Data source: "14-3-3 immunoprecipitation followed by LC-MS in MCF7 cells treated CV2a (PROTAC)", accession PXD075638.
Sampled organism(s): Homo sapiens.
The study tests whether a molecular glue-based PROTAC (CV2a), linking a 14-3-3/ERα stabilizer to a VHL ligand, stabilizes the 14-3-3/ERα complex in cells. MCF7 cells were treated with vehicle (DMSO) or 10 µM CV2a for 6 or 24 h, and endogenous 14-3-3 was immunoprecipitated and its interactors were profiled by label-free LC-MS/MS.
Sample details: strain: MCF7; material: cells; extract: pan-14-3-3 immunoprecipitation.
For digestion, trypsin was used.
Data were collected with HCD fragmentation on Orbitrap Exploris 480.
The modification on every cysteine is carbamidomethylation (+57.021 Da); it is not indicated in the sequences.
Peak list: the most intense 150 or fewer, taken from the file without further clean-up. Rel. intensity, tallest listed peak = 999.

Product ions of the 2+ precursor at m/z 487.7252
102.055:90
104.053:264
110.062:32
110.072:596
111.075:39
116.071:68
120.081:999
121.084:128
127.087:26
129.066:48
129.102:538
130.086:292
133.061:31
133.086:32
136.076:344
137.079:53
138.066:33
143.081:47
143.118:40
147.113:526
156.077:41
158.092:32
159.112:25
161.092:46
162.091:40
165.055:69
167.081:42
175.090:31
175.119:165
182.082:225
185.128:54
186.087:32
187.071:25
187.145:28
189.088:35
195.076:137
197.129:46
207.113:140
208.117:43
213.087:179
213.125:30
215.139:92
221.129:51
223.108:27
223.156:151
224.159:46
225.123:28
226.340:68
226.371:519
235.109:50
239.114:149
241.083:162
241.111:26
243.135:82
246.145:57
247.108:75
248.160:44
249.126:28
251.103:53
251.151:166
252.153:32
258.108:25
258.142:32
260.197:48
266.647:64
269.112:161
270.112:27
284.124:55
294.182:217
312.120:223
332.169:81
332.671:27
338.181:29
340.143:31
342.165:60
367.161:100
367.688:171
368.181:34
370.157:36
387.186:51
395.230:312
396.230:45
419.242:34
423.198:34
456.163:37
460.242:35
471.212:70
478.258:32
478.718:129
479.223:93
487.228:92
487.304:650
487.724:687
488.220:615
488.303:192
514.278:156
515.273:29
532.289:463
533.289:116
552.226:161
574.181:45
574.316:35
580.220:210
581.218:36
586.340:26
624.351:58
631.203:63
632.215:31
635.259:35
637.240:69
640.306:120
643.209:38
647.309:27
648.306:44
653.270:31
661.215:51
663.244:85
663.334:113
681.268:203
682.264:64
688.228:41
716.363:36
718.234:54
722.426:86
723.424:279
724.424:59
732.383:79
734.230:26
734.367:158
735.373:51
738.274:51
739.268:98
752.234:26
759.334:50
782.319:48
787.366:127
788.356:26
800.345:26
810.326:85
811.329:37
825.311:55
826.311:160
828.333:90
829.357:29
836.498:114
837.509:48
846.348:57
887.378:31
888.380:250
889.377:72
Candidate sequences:
1. (-17.03)-QEAMHTFK: secure, 99%
Modifications: cyclisation to pyroglutamate on the N-terminus; Calculated mass: 973.4328 Da; Intensity explained: 49%; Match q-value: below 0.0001; Source protein: Inositol 1,4,5-trisphosphate-gated calcium channel ITPR3 (ITPR3, Q14573); Location: 1086-1093; Organism: Homo sapiens; Residues the ladder does not order: Q1-E2
Matched peaks: E immonium (102.055); M immonium (104.053); H immonium (110.072); H immonium isotope (111.075); F immonium (120.081); F immonium isotope (121.084); y1-18 (129.102); y1-17 (130.086); y1 (147.113); a2 (213.087); internal TF-28 (221.129); internal HT (239.114); b2 (241.083); internal TF (249.126); y4^2 (266.647); a3 (284.124); y2 (294.182); b3 (312.120); y5^2 (332.169); y5^2 isotope (332.671); internal AMH (340.143); y6^2 (367.688); internal MHT (370.157); y3 (395.230); y3 isotope (396.230); precursor-18^2 (478.718); precursor-18^2 isotope (479.223); precursor^2 (487.724); y4-18 (514.278); y4 (532.289); y4 isotope (533.289); a5 (552.226); b5 (580.220); b5 isotope (581.218); a6 (653.270); y5 (663.334); b6 (681.268); y6-18 (716.363); y6 (734.367); y6 isotope (735.373); a7 (800.345); b7-18 (810.326); b7-18 isotope (811.329); b7 (828.333)